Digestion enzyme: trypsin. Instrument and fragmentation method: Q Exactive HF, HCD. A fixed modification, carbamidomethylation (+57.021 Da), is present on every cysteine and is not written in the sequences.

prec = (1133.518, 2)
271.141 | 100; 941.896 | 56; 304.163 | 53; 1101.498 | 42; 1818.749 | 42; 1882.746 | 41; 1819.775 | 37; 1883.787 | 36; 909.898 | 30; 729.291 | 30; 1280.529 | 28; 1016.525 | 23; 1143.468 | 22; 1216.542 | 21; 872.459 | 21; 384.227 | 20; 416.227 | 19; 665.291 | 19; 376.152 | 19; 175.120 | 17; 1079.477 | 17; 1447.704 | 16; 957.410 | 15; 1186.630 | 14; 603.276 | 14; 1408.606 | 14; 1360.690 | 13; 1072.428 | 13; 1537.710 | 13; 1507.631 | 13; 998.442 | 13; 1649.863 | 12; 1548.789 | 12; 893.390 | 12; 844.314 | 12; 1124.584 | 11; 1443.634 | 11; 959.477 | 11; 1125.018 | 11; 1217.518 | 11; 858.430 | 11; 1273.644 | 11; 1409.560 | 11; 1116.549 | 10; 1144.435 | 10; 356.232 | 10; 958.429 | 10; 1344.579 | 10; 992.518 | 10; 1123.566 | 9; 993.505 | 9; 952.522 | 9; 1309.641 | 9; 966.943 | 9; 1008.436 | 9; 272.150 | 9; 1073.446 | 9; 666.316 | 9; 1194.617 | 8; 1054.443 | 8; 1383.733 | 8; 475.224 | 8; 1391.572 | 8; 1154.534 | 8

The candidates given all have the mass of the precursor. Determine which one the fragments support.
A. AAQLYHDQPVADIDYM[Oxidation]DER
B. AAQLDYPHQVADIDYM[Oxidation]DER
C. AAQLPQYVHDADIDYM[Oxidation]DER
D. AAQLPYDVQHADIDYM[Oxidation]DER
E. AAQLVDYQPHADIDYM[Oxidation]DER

The answer is D.

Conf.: 99%
Peaks accounted for:
m/z 175.120: y1
m/z 304.163: y2
m/z 729.291: y5
m/z 844.314: y6
m/z 957.410: y7
m/z 1072.428: y8
m/z 1143.468: y9
m/z 1280.529: y10
m/z 1408.606: y11
m/z 1507.631: y12
m/z 893.390: y14(2+)
m/z 941.896: y15(2+)
m/z 998.442: y16(2+)
m/z 271.141: b3
m/z 384.227: b4
m/z 858.430: b8
m/z 1123.566: b10
m/z 1194.617: b11
m/z 1309.641: b12
m/z 1537.710: b14
m/z 665.291: y5-CH4SO
m/z 1008.436: y8-CH4SO
m/z 1079.477: y9-CH4SO
m/z 1391.572: y11-NH3
m/z 356.232: a4
m/z 1125.018: parent-NH3(2+)
m/z 376.152: PYD internal
m/z 475.224: PYDV internal
m/z 603.276: PYDVQ internal